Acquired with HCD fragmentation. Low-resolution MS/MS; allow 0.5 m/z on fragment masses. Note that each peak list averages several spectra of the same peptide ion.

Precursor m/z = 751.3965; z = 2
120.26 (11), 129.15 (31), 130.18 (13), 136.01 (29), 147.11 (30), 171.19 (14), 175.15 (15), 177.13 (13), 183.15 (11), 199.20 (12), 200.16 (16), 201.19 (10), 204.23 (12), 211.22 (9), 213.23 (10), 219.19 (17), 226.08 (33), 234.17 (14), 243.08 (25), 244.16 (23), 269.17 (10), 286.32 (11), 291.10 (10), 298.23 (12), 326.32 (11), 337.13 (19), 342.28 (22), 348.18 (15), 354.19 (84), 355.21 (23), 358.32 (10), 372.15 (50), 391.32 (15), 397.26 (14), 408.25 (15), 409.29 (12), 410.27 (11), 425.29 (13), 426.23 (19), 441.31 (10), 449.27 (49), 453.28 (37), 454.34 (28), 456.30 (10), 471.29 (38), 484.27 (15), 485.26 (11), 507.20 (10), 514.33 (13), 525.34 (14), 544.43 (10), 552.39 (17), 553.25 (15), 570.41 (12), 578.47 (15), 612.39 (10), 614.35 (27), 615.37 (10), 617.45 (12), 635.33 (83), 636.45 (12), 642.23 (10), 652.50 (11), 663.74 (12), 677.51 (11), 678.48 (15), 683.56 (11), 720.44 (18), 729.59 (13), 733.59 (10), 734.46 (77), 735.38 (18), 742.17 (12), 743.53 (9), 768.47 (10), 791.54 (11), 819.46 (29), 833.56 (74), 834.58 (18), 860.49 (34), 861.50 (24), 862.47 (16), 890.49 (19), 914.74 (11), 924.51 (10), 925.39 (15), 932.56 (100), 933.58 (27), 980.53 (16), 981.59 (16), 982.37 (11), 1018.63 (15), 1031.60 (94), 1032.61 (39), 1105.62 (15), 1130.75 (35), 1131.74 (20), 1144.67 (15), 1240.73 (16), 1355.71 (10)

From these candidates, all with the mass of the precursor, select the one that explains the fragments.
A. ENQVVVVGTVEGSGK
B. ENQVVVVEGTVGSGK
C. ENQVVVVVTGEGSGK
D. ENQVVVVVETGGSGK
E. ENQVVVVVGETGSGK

It's E: ENQVVVVVGETGSGK. Count the b and y ions that match: 16 for A, 15 for B, 16 for C, 16 for D and 19 for E.

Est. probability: 0.99
Explained peaks: 129.15 -> y1-H2O; 147.11 -> y1; 204.23 -> y2; 226.08 -> b2-H2O; 244.16 -> b2; 291.10 -> y3; 348.18 -> y4; 354.19 -> b3-H2O; 372.15 -> b3; 449.27 -> y5; 453.28 -> b4-H2O; 471.29 -> b4; 552.39 -> b5-H2O; 570.41 -> b5; 578.47 -> y6; 635.33 -> y7; 636.45 -> y7 M+1; 734.46 -> y8; 735.38 -> y8 M+1; 768.47 -> b7; 833.56 -> y9; 834.58 -> y9 M+1; 924.51 -> b9; 932.56 -> y10; 933.58 -> y10 M+1; 1031.60 -> y11; 1032.61 -> y11 M+1; 1130.75 -> y12; 1131.74 -> y12 M+1; 1240.73 -> y13-H2O; 1355.71 -> b14